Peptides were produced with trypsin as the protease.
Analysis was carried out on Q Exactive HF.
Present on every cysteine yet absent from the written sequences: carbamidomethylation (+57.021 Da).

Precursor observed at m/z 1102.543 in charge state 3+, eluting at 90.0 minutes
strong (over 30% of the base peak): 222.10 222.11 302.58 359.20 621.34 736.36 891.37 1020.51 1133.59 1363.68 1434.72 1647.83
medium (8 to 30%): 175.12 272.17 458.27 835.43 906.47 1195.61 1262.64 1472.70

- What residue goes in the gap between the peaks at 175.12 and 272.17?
  That is a gap of 97.05, so it matches proline (P) (residue mass 97.05).

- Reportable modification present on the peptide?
  Yes, it bears deamidation on N27.

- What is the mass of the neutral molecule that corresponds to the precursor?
  3304.607 Da = 3 × (m/z − 1.00728).

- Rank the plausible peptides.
  SAEYMTHAPLGSLNSVGGVATEINAVN[Deamidated]YVSPR, secure, 99%

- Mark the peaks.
  175.12 = y1 | 272.17 = y2 | 359.20 = y3 | 458.27 = y4 | 621.34 = y5 | 736.36 = y6 | 835.43 = y7 | 891.37 = b8 | 906.47 = y8 | 1020.51 = y9 | 1133.59 = y10 | 1262.64 = y11 | 1363.68 = y12 | 1434.72 = y13 | 1472.70 = b14 | 1647.83 = y16

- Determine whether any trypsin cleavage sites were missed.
  None.

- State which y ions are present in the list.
  y1, y2, y3, y4, y5, y6, y7, y8, y9, y10, y11, y12, y13 and y16.

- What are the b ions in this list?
  b8 and b14.

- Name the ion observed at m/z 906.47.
  mz=906.47; ion=y8; description=the last 8 residues (AVNYVSPR), charge 1+